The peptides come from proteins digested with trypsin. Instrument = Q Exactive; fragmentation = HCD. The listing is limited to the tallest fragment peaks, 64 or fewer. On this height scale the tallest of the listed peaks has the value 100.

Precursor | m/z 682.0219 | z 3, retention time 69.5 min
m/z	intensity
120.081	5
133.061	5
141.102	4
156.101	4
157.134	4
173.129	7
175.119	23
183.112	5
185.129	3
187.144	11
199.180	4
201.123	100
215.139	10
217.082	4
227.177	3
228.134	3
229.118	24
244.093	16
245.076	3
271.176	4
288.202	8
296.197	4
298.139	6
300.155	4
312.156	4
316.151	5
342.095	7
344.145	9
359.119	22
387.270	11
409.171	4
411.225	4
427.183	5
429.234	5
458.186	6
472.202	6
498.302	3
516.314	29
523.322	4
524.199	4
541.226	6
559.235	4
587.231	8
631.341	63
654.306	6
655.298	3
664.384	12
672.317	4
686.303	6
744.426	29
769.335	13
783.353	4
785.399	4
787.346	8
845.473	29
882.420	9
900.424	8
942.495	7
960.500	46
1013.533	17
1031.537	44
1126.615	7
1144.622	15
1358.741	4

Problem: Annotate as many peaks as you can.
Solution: 157.134 internal LA-CO, 175.119 y1, 185.129 internal LA, 187.144 internal TL-CO, 199.180 internal LL-CO, 201.123 a2, 215.139 internal TL, 217.082 internal DT, 227.177 internal LL, 229.118 b2, 244.093 internal DQ, 245.076 internal DE, 271.176 y2-NH3, 288.202 y2, 300.155 internal LAD, 316.151 a3, 344.145 b3, 359.119 internal DQD, 387.270 y3, 429.234 internal DVTL, 458.186 internal DQDV, 472.202 b4, 498.302 y4-H2O, 516.314 y4, 559.235 a5, 587.231 b5, 631.341 y5, 686.303 b6, 744.426 y6, 769.335 b7-H2O, 787.346 b7, 845.473 y7, 882.420 b8-H2O, 900.424 b8, 942.495 y8-H2O, 960.500 y8, 1031.537 y9, 1126.615 y10-H2O, 1144.622 y10, 1358.741 y12

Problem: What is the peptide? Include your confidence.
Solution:
1. DIDQDVTLLADTLDEVLR: firm, 99%

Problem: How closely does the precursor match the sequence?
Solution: Theoretical m/z 682.0197; mass error +3.3 ppm.

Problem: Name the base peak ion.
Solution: The signal at m/z 201.123 corresponds to a2, namely the first 2 residues (DI), charge 1+, minus CO.